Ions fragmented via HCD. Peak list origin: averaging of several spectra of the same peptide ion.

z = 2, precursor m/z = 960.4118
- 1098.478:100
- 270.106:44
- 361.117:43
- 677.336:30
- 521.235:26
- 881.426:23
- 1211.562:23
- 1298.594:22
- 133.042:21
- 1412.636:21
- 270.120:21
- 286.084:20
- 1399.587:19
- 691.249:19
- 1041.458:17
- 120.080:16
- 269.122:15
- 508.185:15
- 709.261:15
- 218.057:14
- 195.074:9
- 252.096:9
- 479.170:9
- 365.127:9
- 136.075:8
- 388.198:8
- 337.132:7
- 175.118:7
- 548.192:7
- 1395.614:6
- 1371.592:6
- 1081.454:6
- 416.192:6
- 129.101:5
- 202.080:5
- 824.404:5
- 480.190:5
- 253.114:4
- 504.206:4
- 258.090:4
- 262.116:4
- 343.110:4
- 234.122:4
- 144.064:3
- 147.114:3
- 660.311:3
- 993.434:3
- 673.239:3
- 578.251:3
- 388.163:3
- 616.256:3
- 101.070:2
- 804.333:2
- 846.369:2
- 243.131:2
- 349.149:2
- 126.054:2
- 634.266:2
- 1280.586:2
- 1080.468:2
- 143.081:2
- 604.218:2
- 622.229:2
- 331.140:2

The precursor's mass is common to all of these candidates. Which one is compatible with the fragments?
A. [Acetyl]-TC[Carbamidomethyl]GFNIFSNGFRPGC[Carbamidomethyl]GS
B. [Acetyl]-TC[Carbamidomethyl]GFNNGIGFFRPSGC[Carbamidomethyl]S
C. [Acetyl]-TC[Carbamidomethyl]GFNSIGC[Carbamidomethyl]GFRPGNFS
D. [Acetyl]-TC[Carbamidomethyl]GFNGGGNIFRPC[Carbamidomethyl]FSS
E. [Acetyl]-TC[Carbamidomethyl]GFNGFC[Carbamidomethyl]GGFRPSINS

Best fit: C
b and y ion matches: 6 for A, 6 for B, 15 for C, 6 for D and 6 for E.

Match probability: 99%
Fragment annotation:
521.235	y(5)
677.336	y(6)
824.404	y(7)
881.426	y(8)
1041.458	y(9)
1098.478	y(10)
1211.562	y(11)
1298.594	y(12)
1412.636	y(13)
144.064	b(1)
361.117	b(3)
508.185	b(4)
622.229	b(5)
709.261	b(6)
1399.587	b(12)
349.149	y(3)-H2O
504.206	y(5)-NH3
660.311	y(6)-NH3
1080.468	y(10)-H2O
1081.454	y(10)-NH3
1280.586	y(12)-H2O
1395.614	y(13)-NH3
286.084	b(2)-H2O
343.110	b(3)-H2O
604.218	b(5)-H2O
691.249	b(6)-H2O
804.333	b(7)-H2O
480.190	a(4)
1371.592	a(12)
202.080	internal NS
218.057	internal C[Carbamidomethyl]G
234.122	internal FN-CO
262.116	internal FN
269.122	internal PGN
331.140	internal IGC[Carbamidomethyl]
365.127	internal C[Carbamidomethyl]GF
388.163	internal IGC[Carbamidomethyl]G
416.192	internal PGNF
479.170	internal C[Carbamidomethyl]GFN
120.080	imm. F
133.042	imm. C(cam)